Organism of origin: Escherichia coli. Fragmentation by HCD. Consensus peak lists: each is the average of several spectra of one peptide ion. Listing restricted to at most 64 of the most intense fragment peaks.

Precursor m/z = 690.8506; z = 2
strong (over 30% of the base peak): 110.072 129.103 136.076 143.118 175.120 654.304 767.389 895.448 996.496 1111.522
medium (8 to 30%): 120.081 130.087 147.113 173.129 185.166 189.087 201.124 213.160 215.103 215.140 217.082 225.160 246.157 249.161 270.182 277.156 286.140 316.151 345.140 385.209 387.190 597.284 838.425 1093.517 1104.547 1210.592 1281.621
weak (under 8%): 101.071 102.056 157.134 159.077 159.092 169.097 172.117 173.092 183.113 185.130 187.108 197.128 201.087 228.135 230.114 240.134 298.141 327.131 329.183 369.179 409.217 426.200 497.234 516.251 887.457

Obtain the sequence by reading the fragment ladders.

From precursor m/z 690.8506 and charge 2+, the neutral mass comes to 1379.687 Da.

Here is the y series, read from the C-terminus and starting from water plus a proton (19.018):
y1 175.120: +156.102 = R
y2 246.157: +71.037 = A
y3 409.217: +163.060 = Y
y5 597.284: +188.067 = a gap that could be G + M, or S + T
y6 654.304: +57.020 = G
y7 767.389: +113.085 = L/I
y8 838.425: +71.036 = A
y9 895.448: +57.023 = G
y10 996.496: +101.048 = T
y11 1111.522: +115.026 = D
y12 1210.592: +99.070 = V
y13 1281.621: +71.029 = A
Mass difference, last y ion to MH+: 99.07 = V

b ladder (N-terminus first), start = proton (1.007):
b(n) 270.182: +269.175 = a gap that could be L/I + R
b(n) 385.209: +115.027 = D

What the steps support is VAVDTGALG<gap 188.067>YAR; they leave the rest open. L stands for leucine or isoleucine, which have the same mass.

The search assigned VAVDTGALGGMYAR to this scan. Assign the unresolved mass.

188.067 Da is GM, whose residues add up to 188.062.
Peptide mass: 1379.687 Da (calculated).

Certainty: high, 99%
Annotation: immonium Y at 136.08, a2 at 143.12, internal AL-CO at 157.13, internal TG at 159.08, y1 at 175.12, internal AL at 185.13, internal VD-CO at 187.11, internal DT-CO at 189.09, internal VD at 215.10, internal DT at 217.08, internal LGG at 228.14, internal TGA at 230.11, y2 at 246.16, b3 at 270.18, internal AVD at 286.14, internal VDT-H2O at 298.14, internal VDT at 316.15, internal DTGA at 345.14, b4 at 385.21, internal AVDT at 387.19, y3 at 409.22, y5 at 597.28, y6 at 654.30, y7 at 767.39, y8 at 838.43, y9 at 895.45, y10 at 996.50, y11-H2O at 1093.52, y11 at 1111.52, y12 at 1210.59, y13 at 1281.62